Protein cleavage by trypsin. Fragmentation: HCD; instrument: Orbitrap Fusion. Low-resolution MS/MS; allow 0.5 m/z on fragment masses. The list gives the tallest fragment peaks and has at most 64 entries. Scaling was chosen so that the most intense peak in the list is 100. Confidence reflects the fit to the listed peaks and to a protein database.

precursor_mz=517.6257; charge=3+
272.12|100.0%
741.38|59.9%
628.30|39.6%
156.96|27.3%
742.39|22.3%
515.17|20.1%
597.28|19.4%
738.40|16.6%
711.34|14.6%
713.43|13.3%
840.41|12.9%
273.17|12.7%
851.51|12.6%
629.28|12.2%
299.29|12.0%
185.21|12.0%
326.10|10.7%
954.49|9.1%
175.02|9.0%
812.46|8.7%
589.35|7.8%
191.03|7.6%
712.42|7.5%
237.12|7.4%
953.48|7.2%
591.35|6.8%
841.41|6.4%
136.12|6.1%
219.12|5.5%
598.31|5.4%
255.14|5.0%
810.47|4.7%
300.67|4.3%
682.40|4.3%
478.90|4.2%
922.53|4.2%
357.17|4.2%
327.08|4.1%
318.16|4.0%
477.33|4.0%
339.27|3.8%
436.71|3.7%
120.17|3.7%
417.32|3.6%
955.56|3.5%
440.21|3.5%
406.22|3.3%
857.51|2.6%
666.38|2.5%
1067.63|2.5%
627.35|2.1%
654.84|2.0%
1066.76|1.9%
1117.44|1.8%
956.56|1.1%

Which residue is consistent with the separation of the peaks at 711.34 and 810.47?
The interval measures 99.13 and matches valine (V), residue mass 99.07.

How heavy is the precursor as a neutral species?
1549.855 Da, i.e. (m/z − 1.00728) × 3.

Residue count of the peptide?
It contains 14 residues.

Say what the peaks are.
{"272.12": "y2", "741.38": "b7", "628.30": "b6", "742.39": "b7 M+1", "515.17": "b5", "597.28": "y5", "711.34": "y6", "713.43": "a7", "840.41": "b8", "629.28": "b6 M+1", "299.29": "y5^2+", "954.49": "b9", "175.02": "y1", "812.46": "a8", "712.42": "y6 M+1", "841.41": "b8 M+1", "598.31": "y5 M+1", "255.14": "y2-NH3", "810.47": "y7", "955.56": "b9 M+1", "406.22": "y7^2+"}

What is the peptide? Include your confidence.
TRAADLLVNPLDPR
ID confidence: 0.99

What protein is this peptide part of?
SRSF protein kinase 2 (Srpk2, O54781), residues 499 to 512.

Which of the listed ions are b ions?
b5, b6, b7, b8 and b9.

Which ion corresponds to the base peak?
What appears at m/z 272.12 is y2, namely the last 2 residues (PR), charge 1+.